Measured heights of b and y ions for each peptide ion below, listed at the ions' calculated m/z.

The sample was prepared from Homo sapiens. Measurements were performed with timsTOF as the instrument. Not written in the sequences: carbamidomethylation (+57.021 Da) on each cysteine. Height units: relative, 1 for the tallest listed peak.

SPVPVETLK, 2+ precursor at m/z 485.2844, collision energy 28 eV
[260.197,0.03] <y2>
[284.160,0.10] <b3>
[361.245,0.04] <y3>
[381.213,0.05] <b4>
[480.282,0.07] <b5>
[490.287,0.07] <y4>
[589.356,0.09] <y5>
[609.324,0.02] <b6>
[686.408,1.00] <y6>
[710.372,0.04] <b7>
[785.477,0.14] <y7>
[823.456,0.04] <b8>
[882.529,0.07] <y8>

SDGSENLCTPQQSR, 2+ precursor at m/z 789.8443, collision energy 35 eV
[262.151,0.20] <y2>
[390.210,0.20] <y3>
[476.162,0.11] <b5>
[518.268,0.11] <y4>
[590.205,0.20] <b6>
[615.321,1.00] <y5>
[703.289,0.24] <b7>
[716.369,0.21] <y6>
[863.320,0.22] <b8>
[876.399,0.36] <y7>
[964.368,0.12] <b9>
[989.483,0.31] <y8>
[1103.526,0.17] <y9>
[1189.479,0.07] <b11>
[1317.538,0.08] <b12>
[1404.570,0.13] <b13>

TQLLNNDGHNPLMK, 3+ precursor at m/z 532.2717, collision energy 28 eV
[278.153,0.53] <y2>
[343.198,0.23] <b3>
[370.200,0.21] <y6++>
[398.710,0.32] <y7++>
[456.224,0.49] <y8++>
[456.282,0.22] <b4>
[488.290,0.35] <y4>
[513.245,0.58] <y9++>
[570.267,0.46] <y10++>
[570.325,0.37] <b5>
[602.333,0.18] <y5>
[626.809,1.00] <y11++>
[683.351,0.48] <y12++>
[684.367,0.53] <b6>
[739.392,0.38] <y6>
[747.380,0.43] <y13++>
[796.413,0.48] <y7>
[911.440,0.33] <y8>
[1025.483,0.15] <y9>
[1139.526,0.19] <y10>
[1317.655,0.22] <b12>

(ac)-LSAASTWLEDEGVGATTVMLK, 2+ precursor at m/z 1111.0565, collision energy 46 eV
[314.171,0.45] <b3>
[385.208,1.00] <b4>
[391.237,0.54] <y3>
[490.306,0.39] <y4>
[573.288,0.52] <b6>
[692.401,0.50] <y6>
[759.367,0.28] <b7>
[763.438,0.57] <y7>
[820.460,0.92] <y8>
[872.451,0.57] <b8>
[919.528,0.25] <y9>
[976.550,0.40] <y10>
[1001.494,0.46] <b9>
[1105.592,0.34] <y11>
[1220.619,0.59] <y12>
[1245.563,0.66] <b11>
[1302.585,0.65] <b12>
[1349.662,0.40] <y13>
[1401.653,0.24] <b13>
[1458.675,0.42] <b14>
[1462.746,0.25] <y14>

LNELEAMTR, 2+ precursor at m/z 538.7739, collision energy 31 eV
[357.177,0.28] <b3>
[478.244,0.24] <y4>
[607.287,0.63] <y5>
[670.341,0.73] <b6>
[720.371,1.00] <y6>
[849.413,0.36] <y7>
[963.456,0.44] <y8>

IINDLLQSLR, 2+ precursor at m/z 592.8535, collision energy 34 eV
[227.175,0.10] <b2>
[288.203,0.08] <y2>
[341.218,0.07] <b3>
[375.235,0.11] <y3>
[456.245,0.21] <b4>
[503.294,0.38] <y4>
[569.329,0.06] <b5>
[616.378,0.31] <y5>
[682.413,0.06] <b6>
[729.462,0.14] <y6>
[844.489,0.32] <y7>
[897.504,0.05] <b8>
[958.532,1.00] <y8>
[1071.616,0.12] <y9>